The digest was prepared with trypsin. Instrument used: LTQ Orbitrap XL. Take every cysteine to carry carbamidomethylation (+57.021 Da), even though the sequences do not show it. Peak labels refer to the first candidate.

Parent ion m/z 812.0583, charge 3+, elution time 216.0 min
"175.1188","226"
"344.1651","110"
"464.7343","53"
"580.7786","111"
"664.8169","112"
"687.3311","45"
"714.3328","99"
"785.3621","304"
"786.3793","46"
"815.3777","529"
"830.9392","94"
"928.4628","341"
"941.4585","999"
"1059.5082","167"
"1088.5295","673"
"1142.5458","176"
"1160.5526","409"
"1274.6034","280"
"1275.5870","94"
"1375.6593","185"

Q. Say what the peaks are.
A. 175.1188 y1 +R, 714.3328 y5, 785.3621 y6 +A, 941.4585 y8 +GV, 1088.5295 y9 +F, 1274.6034 y10 +W, 1375.6593 y11 +T, 687.3311 b7, 344.1651 b7^2, 815.3777 b8 +Q, 928.4628 b9 +L, 464.7343 b9^2, 1059.5082 b10 +M, 1160.5526 b11 +T, 580.7786 b11^2, 1142.5458 b11-18, 664.8169 b12-18^2

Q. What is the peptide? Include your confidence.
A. RMEAAGAQLMTWFGVACELHR
ID confidence: very strong
Not ruled out: none

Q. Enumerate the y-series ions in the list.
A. y1, y5, y6, y8, y9, y10 and y11.